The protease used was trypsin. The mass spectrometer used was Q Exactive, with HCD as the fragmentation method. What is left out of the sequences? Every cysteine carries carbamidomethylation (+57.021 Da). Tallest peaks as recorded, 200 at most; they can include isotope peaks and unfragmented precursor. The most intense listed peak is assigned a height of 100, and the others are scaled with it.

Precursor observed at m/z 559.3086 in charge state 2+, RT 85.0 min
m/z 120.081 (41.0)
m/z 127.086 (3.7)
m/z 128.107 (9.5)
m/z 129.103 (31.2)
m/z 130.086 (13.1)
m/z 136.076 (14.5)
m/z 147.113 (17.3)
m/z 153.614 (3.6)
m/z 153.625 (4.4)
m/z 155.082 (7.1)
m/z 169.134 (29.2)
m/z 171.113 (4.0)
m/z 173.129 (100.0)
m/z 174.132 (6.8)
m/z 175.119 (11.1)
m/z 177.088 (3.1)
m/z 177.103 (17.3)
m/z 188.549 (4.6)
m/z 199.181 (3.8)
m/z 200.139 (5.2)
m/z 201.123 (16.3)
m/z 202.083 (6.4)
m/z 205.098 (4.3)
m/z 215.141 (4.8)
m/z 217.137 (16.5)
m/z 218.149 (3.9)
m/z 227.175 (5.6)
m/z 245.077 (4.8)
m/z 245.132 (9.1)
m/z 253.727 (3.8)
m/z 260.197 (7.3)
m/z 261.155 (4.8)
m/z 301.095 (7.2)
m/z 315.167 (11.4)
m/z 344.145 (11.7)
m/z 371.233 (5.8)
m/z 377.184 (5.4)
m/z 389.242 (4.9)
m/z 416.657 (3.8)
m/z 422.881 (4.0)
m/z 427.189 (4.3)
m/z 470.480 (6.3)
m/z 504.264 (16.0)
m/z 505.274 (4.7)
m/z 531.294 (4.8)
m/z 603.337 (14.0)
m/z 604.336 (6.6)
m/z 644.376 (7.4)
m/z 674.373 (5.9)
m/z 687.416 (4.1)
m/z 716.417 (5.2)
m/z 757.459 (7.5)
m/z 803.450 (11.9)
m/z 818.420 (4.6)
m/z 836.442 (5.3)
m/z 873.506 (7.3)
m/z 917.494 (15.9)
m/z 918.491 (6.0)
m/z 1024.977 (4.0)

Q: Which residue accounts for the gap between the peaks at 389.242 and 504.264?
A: Spacing 115.022 -> aspartate (D), residue mass 115.027.

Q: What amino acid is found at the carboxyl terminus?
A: K = lysine.

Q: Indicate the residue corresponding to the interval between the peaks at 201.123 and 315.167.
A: The difference is 114.044, which corresponds to asparagine (N), residue mass 114.043.

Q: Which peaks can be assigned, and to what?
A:
147.113	y1 +K
260.197	y2 +L
389.242	y3 +E
504.264	y4 +D
603.337	y5 +V
716.417	y6 +L
803.450	y7 +S
917.494	y8 +N
201.123	b2 +SI
315.167	b3 +N
129.103	y1-H2O
130.086	y1-NH3
371.233	y3-H2O
173.129	a2
202.083	internal NS
245.077	internal DE
344.145	internal VDE
174.132	a2 iso1
604.336	y5 iso1
918.491	y8 iso1

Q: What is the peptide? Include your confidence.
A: SINSLVDELK (0.99)

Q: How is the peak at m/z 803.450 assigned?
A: The identity of the m/z 803.450 peak is y7: the last 7 residues (SLVDELK), charge 1+.

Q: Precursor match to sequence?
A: A theoretical m/z of 559.3086 puts the error at 0.0 ppm.